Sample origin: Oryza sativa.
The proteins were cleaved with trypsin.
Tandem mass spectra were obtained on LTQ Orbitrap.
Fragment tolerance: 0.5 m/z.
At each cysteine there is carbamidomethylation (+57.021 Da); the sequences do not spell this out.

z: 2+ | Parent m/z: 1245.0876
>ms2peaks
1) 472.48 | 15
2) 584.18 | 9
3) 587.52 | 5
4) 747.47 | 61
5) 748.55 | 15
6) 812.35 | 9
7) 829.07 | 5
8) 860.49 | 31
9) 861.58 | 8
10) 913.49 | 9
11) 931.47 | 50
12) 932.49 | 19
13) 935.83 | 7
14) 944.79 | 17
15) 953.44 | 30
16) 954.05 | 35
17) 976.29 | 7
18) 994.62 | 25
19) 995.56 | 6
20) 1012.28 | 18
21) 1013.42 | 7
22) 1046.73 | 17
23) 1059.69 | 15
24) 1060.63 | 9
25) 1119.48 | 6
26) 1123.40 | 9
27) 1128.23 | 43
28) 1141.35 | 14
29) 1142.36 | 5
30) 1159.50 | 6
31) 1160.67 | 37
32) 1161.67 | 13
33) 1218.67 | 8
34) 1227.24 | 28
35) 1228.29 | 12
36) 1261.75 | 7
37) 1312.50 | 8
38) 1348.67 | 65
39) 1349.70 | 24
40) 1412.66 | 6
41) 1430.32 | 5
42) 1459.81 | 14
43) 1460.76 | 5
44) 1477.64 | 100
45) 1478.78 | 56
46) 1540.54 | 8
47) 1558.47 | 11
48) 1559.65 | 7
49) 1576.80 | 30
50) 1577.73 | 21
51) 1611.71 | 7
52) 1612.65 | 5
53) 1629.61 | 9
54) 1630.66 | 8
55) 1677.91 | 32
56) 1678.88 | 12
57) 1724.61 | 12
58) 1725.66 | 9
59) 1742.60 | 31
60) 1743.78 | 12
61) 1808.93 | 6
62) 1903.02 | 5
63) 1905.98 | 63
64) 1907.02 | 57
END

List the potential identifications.
FSYGEPMTVESTTQAICDLALR
Probability correct: 0.99

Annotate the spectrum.
  472.48 y4
  587.52 y5
  747.47 y6
  860.49 y7
  931.47 y8
  1059.69 y9
  1160.67 y10
  1261.75 y11
  1348.67 y12
  1477.64 y13
  1576.80 y14
  1677.91 y15
  1808.93 y16
  1905.98 y17
  953.44 y17(2+)
  1046.73 y19(2+)
  1128.23 y20(2+)
  584.18 b5
  812.35 b7
  1012.28 b9
  1141.35 b10
  1558.47 b14
  1629.61 b15
  1742.60 b16
  1903.02 b17
  1459.81 y13-H2O
  994.62 b9-H2O
  1123.40 b10-H2O
  1312.50 b12-NH3
  1412.66 b13-H2O
  1540.54 b14-H2O
  1611.71 b15-H2O
  1724.61 b16-H2O
  913.49 b8 or y8-H2O
  748.55 y6 isotope
  861.58 y7 isotope
  932.49 y8 isotope
  995.56 b9-H2O isotope
  1013.42 b9 isotope
  1060.63 y9 isotope
  1142.36 b10 isotope
  1161.67 y10 isotope
  1349.70 y12 isotope
  1478.78 y13 isotope
  1559.65 b14 isotope
  1577.73 y14 isotope
  1630.66 b15 isotope
  1678.88 y15 isotope
  1725.66 b16-H2O isotope
  1743.78 b16 isotope
  1907.02 y17 isotope